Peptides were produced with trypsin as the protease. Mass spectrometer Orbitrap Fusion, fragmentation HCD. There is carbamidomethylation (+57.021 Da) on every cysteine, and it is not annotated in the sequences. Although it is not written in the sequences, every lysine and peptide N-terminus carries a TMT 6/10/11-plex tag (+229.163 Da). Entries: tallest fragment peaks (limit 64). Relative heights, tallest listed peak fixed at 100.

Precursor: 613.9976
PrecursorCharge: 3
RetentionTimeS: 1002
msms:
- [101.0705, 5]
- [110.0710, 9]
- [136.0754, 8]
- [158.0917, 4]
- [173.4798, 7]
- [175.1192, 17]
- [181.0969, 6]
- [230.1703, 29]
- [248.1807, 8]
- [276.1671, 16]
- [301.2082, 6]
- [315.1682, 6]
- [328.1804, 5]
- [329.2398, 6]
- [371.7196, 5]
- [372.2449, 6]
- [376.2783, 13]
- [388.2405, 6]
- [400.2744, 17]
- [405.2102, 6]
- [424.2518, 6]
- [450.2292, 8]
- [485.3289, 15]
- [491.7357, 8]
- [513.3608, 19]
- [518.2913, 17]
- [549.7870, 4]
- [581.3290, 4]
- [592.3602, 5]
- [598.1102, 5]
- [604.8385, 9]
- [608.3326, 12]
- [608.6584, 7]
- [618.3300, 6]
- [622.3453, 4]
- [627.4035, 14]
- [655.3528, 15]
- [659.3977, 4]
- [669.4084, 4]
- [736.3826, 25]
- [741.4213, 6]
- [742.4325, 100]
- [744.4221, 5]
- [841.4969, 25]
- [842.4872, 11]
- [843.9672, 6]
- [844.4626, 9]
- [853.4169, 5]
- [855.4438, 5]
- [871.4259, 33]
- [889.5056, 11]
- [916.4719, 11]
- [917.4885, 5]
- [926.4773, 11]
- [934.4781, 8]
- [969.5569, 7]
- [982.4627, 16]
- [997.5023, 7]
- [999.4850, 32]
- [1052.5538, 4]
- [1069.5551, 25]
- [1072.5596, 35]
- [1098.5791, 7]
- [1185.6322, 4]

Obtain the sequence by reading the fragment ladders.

Given a precursor m/z of 613.9976 and a charge of 3+, the neutral mass equals 1838.971 Da.

The y series is read from the C-terminus and starts from water plus a proton (19.018):
y1 175.1192: +156.1014 = R
y2 276.1671: +101.0479 = T
y3 405.2102: +129.0431 = E
y4 518.2913: +113.0811 = L/I
y5 655.3528: +137.0615 = H
y7 871.4259: +216.0731 = possibly D + T, or E + S
y8 999.4850: +128.0591 = Q
Subtracting the last y ion from MH+: 840.49 = residues not identified by this step

With a proton (1.007) as the starting point, the b ladder from the N-terminus reads:
b1 329.2398: +328.2325 = V with the terminal +229.16
b2 400.2744: +71.0346 = A
b3 513.3608: +113.0864 = L/I
b4 627.4035: +114.0427 = N
b5 742.4325: +115.0290 = D
b6 841.4969: +99.0644 = V
b7 969.5569: +128.0600 = Q
b9 1185.6322: +216.0753 = possibly D + T, or E + S

So far the sequence reads VALNDVQ[gap 216.0753]HLETR, with masses in place of the unread parts. Mass does not tell L from I, so L stands for either.

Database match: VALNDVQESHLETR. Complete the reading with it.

216.0753: ES, 216.075 by calculation
Total: 1838.969 Da calculated, 1838.971 Da from the precursor.

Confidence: near certain, 99%
Peaks accounted for:
y1: 175.1192
y2: 276.1671
y3: 405.2102
y4: 518.2913
y5: 655.3528
y5(2+): 328.1804
y7: 871.4259
y8: 999.4850
y9(2+): 549.7870
b1: 329.2398
b2: 400.2744
b3: 513.3608
b4: 627.4035
b5: 742.4325
b6: 841.4969
b7: 969.5569
b9: 1185.6322
y1-NH3: 158.0917
y7-H2O: 853.4169
y8-NH3: 982.4627
y8-NH3(2+): 491.7357
immonium Q: 101.0705
immonium H: 110.0710
whole tag: 230.1703